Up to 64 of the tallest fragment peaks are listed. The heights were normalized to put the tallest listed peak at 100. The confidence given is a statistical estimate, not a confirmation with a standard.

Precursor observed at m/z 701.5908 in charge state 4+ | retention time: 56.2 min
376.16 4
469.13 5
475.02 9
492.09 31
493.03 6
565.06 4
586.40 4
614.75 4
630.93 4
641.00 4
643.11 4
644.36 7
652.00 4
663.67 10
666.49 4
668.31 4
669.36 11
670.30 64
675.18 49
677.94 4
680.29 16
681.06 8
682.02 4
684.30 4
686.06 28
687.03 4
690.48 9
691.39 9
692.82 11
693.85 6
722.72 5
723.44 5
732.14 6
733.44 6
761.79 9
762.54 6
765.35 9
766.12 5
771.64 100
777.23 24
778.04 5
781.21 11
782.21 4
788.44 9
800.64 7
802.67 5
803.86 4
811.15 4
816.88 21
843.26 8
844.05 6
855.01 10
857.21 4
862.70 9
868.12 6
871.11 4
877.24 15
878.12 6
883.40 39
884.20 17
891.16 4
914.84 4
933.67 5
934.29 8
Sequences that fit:
  [TMT6plex]-FDSSDRSAWYMGPVSRQEAQTR	firm, 99%
PTMs: a TMT 6/10/11-plex tag on the N-terminus
Formula: C117[13C]4H184N35[15N]O39S
Error: -0.2 ppm
Protein's organism: Homo sapiens
Neutral mass: 2802.334 Da
Assigned peaks:
376.16 4 unknown
469.13 5 unknown
475.02 9 y4
492.09 31 b2
493.03 6 b2 iso1
565.06 4 unknown
586.40 4 unknown
614.75 4 y11^2
630.93 4 unknown
641.00 4 unknown
643.11 4 unknown
644.36 7 unknown
652.00 4 unknown
663.67 10 unknown
666.49 4 unknown
668.31 4 unknown
669.36 11 unknown
670.30 64 unknown
675.18 49 y17^3
677.94 4 unknown
680.29 16 y12^2
681.06 8 unknown
682.02 4 unknown
684.30 4 unknown
686.06 28 unknown
687.03 4 unknown
690.48 9 unknown
691.39 9 unknown
692.82 11 unknown
693.85 6 unknown
722.72 5 unknown
723.44 5 unknown
732.14 6 y6
733.44 6 unknown
761.79 9 y13^2
762.54 6 unknown
765.35 9 unknown
766.12 5 unknown
771.64 100 y20^3
777.23 24 b18^3
778.04 5 unknown
781.21 11 b5
782.21 4 b5 iso1
788.44 9 b11^2
800.64 7 unknown
802.67 5 unknown
803.86 4 unknown
811.15 4 unknown
816.88 21 b12^2
843.26 8 unknown
844.05 6 unknown
855.01 10 y14^2
857.21 4 unknown
862.70 9 unknown
868.12 6 unknown
871.11 4 unknown
877.24 15 b21^3
878.12 6 unknown
883.40 39 unknown
884.20 17 unknown
891.16 4 unknown
914.84 4 unknown
933.67 5 unknown
934.29 8 y16^2

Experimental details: Source organism: Homo sapiens. Experimental condition: strain: WM3918; material: melanoma cells; genotype: CRKL overexpression; extract: anti-V5 immunoprecipitation; multiplexed groups: V5-tagged CRKL bait (6 replicates) and untagged CRKL control (5 replicates). enzyme=trypsin. Acquired on Orbitrap Fusion Lumos with CID. MS2 resolution: low (0.5 m/z tolerance).